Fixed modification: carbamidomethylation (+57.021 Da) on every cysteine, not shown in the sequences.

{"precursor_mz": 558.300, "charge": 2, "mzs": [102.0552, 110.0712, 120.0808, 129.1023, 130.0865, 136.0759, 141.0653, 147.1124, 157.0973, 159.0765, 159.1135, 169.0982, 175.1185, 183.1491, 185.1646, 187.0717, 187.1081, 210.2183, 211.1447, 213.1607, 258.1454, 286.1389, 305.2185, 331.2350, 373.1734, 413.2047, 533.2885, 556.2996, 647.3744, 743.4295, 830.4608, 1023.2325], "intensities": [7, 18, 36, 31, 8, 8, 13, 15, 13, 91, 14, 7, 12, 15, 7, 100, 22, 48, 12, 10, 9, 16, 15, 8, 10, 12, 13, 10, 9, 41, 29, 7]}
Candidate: DAVSPLSDLAK (confidence 99%)
Mods: none | Cleavages seen: 6 of 10 | Protein match: 2-oxoglutarate dehydrogenase E1 component (odhA, Q59106) | Location: 796-806
Identified fragments:
- b2+, 187.0717
- a2+, 159.0765
- y7+, 743.4295
- y1-H2O+, 129.1023
- y8+, 830.4608
- int(VS), 187.1081
- b3+, 286.1389
- int(PL-CO), 183.1491
- y1+, 147.1124
- int(VS-CO), 159.1135
- y5+, 533.2885
- int(PLSD), 413.2047
- int(PL), 211.1447
- b4+, 373.1734
- a3+, 258.1454
- y1-NH3+, 130.0865
- y3+, 331.2350
- int(VS-H2O), 169.0982

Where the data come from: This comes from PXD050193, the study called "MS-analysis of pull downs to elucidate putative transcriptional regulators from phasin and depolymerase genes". Organism(s): Cupriavidus necator H16. Recorded for this sample: strain: Re2058/pCB113 (derived from H16); material: promoter pull-down eluate from crude protein extract; medium: mineral salts medium with canola oil and urea; treatment: promoter DNA pull-down. The enzyme used for digestion was trypsin. For these measurements the instrument was Q Exactive HF. Fragment m/z values are singly charged equivalents where a charge could be assigned, and as recorded otherwise.